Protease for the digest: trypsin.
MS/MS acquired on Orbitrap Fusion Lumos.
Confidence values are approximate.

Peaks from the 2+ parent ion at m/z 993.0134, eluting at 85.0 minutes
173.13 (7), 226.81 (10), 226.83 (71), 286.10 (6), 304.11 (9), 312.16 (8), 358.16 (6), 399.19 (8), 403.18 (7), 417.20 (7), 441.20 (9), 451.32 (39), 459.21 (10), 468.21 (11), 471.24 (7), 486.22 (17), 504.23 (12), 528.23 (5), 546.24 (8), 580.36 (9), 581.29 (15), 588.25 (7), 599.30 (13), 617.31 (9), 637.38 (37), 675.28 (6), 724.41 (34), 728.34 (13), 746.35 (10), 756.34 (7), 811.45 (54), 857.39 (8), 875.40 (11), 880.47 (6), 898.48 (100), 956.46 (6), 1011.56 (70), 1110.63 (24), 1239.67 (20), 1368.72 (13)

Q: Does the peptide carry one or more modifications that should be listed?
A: Yes, this peptide has a TMTpro tag on K16.

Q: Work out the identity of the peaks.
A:
y1: 451.32
y2: 580.36
y3: 637.38
y4: 724.41
y5: 811.45
y6: 898.48
y7: 1011.56
y8: 1110.63
y9: 1239.67
y10: 1368.72
b4: 403.18
b5: 504.23
b6: 617.31
b7: 746.35
b8: 875.40
y6-H2O: 880.47
b5-H2O: 486.22
b6-H2O: 599.30
b7-H2O: 728.34
b8-H2O: 857.39
b9-H2O: 956.46
a2: 173.13
internal SDT-H2O: 286.10
internal SDT: 304.11
internal EEV: 358.16
internal LSDT: 417.20
internal DTLE: 459.21
internal LEEV: 471.24

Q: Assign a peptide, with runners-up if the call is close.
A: SLSDTLEEVLSSSGEK(tmtpro)
Certainty: firm, 99%